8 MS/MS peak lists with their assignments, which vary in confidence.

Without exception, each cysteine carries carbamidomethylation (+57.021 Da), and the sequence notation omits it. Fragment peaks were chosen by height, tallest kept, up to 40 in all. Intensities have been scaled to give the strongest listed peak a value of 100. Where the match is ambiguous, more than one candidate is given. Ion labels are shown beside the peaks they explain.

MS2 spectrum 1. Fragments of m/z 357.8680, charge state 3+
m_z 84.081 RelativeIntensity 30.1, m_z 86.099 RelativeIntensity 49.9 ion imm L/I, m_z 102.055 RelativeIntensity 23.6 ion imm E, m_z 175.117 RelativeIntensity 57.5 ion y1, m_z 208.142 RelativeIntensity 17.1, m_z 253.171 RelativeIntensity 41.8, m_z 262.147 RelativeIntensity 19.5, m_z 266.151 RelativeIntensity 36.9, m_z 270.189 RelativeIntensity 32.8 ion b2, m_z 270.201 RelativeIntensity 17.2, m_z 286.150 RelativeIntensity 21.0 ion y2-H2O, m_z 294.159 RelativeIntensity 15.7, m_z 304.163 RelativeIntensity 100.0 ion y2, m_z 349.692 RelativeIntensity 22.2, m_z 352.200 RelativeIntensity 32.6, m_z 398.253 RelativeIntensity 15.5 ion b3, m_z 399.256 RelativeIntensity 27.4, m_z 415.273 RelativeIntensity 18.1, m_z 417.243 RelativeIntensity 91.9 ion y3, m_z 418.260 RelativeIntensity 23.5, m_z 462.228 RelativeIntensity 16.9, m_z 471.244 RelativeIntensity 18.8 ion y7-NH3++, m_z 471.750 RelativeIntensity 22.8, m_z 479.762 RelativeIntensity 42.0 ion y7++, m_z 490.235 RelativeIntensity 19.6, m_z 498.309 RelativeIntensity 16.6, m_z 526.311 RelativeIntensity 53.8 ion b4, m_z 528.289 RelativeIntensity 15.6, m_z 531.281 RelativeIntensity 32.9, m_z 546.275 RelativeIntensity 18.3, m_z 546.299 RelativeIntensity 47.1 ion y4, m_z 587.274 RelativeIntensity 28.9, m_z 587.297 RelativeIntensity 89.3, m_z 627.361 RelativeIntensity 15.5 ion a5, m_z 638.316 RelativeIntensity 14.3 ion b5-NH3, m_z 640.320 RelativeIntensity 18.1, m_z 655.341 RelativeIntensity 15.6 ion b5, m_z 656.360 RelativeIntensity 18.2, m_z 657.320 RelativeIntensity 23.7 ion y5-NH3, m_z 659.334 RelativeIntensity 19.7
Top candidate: LRQQEIER
ID confidence: 0.99
Also possible: none

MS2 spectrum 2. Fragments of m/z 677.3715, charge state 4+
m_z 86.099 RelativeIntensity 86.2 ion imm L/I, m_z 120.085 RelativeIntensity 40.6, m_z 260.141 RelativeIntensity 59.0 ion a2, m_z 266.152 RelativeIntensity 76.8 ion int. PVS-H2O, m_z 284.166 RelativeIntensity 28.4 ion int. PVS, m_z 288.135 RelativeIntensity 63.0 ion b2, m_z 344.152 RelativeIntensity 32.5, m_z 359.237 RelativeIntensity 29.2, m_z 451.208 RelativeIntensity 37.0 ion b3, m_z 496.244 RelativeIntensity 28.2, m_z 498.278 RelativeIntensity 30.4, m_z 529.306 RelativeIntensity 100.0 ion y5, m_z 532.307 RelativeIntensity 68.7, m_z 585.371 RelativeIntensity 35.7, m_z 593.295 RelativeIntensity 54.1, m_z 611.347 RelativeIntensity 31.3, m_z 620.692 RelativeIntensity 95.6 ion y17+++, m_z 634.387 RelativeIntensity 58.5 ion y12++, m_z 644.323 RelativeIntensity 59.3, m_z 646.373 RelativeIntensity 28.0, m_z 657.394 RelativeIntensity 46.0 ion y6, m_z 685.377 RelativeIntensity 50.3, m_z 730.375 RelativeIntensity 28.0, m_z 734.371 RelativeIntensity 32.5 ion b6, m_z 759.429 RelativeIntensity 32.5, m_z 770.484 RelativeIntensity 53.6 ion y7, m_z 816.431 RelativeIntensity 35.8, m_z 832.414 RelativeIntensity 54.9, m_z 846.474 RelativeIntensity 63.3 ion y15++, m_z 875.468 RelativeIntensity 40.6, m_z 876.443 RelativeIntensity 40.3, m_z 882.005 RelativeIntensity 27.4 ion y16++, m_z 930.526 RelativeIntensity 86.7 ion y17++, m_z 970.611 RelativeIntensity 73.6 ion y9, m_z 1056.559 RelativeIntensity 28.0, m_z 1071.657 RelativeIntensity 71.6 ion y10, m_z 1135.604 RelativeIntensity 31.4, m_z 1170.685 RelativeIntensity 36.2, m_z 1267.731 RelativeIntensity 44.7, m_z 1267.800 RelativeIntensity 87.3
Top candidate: TWYPVSIPAFYNPVTSLLKPVGEK
ID confidence: 0.90
Also possible: none

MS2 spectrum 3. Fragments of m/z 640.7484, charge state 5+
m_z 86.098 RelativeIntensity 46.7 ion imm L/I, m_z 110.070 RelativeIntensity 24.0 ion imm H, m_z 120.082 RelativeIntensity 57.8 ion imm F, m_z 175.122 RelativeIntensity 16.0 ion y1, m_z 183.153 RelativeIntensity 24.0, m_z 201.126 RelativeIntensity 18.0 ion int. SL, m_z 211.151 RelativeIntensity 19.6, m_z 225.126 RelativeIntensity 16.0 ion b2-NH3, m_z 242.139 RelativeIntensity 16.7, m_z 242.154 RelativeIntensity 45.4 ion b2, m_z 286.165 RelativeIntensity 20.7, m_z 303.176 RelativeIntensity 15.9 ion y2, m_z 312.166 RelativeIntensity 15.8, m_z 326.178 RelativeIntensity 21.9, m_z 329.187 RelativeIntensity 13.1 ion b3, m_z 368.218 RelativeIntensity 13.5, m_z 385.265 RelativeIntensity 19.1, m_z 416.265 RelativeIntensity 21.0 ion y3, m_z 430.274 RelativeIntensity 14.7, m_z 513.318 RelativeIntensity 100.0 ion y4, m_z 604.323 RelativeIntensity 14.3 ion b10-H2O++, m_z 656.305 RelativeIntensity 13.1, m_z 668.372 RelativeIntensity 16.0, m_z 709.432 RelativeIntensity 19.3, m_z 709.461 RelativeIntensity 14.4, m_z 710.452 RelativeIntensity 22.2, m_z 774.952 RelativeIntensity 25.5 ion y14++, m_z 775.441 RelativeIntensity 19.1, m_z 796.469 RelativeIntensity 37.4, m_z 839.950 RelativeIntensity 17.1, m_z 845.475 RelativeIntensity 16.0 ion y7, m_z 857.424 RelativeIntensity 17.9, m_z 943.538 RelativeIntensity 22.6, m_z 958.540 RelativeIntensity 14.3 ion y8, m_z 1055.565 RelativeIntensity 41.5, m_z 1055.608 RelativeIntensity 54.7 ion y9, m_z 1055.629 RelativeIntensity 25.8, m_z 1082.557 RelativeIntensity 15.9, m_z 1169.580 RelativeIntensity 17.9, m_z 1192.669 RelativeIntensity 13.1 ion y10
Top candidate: LQSLFEEHLQGQLQTLAAHPIANFPLQR
ID confidence: 0.90
Also possible: none

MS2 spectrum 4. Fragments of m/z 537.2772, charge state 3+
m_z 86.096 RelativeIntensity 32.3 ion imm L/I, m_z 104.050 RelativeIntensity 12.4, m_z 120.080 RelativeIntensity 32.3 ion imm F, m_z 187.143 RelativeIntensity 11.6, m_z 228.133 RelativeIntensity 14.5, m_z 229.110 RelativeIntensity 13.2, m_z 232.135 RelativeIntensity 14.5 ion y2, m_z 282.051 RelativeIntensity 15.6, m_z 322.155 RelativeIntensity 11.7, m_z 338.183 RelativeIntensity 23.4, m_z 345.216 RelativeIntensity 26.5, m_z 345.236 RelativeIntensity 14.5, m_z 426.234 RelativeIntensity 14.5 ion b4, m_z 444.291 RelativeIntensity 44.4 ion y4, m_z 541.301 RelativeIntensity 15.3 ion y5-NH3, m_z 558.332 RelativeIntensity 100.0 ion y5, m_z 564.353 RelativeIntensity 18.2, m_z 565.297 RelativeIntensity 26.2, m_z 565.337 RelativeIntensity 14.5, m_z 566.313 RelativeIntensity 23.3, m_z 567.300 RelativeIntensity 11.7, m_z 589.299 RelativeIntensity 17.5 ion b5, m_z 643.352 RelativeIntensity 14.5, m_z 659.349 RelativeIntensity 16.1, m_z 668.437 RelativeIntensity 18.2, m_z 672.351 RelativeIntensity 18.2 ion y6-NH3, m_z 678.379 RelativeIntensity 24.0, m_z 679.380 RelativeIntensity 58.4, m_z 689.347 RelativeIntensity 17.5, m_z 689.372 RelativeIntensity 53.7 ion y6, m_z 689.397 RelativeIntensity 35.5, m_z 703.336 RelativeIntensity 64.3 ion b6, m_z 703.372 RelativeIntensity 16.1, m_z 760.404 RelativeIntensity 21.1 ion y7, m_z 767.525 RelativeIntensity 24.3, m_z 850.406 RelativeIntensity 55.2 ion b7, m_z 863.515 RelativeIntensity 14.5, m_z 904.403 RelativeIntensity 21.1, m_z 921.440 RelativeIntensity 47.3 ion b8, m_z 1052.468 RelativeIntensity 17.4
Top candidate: LPSQYNFAMNVLGR
ID confidence: 0.98
Also possible: none

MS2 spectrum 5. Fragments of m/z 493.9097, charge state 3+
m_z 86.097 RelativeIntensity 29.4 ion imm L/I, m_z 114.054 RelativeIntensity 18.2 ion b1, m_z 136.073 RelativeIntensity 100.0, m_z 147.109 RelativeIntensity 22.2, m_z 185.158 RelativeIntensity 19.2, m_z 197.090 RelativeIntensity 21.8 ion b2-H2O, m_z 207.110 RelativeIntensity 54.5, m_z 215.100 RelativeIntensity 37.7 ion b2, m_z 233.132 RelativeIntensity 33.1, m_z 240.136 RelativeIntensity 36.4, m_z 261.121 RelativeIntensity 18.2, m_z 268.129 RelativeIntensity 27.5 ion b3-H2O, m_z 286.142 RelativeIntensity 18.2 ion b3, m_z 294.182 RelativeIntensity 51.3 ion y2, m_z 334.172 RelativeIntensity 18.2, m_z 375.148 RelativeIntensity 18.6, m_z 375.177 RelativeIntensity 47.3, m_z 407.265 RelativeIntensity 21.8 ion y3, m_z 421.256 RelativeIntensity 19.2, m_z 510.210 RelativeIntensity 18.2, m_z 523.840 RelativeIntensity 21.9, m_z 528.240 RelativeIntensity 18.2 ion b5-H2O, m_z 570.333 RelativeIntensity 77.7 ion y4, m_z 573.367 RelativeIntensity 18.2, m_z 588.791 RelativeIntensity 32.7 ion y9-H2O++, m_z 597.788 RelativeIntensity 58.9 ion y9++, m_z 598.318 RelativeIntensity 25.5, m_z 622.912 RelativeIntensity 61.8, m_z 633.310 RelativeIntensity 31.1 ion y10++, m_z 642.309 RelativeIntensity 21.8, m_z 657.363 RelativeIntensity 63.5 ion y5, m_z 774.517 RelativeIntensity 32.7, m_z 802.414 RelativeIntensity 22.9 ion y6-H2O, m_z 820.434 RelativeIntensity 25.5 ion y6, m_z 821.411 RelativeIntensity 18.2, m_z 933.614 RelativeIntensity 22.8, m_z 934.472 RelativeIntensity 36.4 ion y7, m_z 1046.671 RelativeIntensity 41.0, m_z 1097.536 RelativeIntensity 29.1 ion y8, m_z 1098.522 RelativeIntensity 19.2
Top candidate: (+42.01)-ATAPYNYSYIFK
ID confidence: 0.99
Also possible: none

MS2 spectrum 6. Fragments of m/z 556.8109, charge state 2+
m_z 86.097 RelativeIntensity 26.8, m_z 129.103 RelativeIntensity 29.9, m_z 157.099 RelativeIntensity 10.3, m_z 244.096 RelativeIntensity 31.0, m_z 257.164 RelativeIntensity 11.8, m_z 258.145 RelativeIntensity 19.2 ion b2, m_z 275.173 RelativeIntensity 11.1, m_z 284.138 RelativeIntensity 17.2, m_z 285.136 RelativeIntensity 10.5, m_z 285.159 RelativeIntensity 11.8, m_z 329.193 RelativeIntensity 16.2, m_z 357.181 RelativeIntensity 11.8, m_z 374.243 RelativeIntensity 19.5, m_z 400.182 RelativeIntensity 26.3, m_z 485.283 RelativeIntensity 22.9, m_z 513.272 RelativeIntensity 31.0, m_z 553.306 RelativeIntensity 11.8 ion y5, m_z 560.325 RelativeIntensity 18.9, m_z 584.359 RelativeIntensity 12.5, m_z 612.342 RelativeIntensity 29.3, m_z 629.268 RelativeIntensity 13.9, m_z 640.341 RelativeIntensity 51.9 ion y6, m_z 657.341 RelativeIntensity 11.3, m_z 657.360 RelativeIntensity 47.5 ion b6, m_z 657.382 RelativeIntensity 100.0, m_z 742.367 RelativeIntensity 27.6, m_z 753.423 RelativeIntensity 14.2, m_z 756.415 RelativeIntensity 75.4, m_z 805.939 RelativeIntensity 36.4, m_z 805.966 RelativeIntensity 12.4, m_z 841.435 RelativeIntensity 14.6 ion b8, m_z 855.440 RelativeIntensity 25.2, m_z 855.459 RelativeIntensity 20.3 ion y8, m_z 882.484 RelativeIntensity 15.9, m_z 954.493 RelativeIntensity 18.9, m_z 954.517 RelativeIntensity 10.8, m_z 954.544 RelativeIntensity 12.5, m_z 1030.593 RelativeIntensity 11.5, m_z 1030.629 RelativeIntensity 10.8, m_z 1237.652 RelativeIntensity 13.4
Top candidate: EKSKSPSPPR
ID confidence: 0.98
Also possible: none

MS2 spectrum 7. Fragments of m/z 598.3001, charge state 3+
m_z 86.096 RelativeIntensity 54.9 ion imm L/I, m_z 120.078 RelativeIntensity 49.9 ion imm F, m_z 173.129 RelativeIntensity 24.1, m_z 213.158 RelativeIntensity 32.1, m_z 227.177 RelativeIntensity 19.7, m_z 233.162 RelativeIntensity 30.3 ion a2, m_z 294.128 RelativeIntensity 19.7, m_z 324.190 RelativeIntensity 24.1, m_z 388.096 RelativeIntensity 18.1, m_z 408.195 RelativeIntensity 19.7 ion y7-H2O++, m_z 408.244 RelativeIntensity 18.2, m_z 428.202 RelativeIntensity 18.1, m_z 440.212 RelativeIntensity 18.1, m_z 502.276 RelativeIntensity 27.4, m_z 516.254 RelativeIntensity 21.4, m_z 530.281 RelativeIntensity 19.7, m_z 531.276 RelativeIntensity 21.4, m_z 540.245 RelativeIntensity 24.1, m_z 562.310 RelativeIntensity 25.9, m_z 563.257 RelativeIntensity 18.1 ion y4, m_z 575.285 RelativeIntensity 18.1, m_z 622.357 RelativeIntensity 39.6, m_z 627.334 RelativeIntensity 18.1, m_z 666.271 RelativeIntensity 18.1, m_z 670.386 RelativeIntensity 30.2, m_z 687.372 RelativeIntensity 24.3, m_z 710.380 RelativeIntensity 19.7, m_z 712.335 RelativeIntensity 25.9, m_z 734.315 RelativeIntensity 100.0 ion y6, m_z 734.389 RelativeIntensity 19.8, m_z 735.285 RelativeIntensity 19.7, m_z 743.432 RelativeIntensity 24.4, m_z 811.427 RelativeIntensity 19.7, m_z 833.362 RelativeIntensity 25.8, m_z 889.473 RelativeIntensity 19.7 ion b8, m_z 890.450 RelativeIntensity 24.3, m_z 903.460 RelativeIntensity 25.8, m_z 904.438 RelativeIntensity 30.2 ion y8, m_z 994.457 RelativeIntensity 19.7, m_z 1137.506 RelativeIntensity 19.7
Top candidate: IFGETIDIAVGNCLDR
ID confidence: 0.60
Also possible: none

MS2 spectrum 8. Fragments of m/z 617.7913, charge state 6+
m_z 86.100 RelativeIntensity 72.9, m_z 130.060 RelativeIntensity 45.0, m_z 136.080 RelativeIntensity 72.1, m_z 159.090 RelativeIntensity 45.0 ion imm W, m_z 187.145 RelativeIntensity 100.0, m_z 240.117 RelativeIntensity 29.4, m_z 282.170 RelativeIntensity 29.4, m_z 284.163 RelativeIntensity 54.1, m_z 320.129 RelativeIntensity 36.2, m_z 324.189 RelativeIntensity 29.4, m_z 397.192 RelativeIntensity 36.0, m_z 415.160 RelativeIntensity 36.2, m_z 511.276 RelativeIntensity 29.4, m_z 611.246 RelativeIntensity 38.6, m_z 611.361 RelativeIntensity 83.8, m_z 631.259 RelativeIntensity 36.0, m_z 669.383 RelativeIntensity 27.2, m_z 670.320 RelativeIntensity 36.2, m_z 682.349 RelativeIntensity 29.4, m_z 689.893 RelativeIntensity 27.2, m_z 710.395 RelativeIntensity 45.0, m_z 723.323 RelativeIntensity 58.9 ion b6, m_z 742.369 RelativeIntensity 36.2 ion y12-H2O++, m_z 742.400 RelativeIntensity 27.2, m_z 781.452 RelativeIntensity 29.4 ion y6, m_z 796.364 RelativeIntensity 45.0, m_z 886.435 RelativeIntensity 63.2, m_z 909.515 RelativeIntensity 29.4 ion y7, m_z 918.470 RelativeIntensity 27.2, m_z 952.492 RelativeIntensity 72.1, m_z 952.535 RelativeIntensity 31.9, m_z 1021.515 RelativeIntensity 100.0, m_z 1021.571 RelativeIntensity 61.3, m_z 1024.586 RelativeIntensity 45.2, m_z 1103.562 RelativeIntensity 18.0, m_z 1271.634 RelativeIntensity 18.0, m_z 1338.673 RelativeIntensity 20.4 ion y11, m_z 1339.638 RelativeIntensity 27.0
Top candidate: LHLDEDYPCSLVGNWNTWYGEQDQAVHLWR
ID confidence: 0.60
Also possible: none

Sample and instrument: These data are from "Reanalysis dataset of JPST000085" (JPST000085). Biological source: Homo sapiens. The proteins underwent trypsin digestion. Measurements were performed with TripleTOF 5600 as the instrument.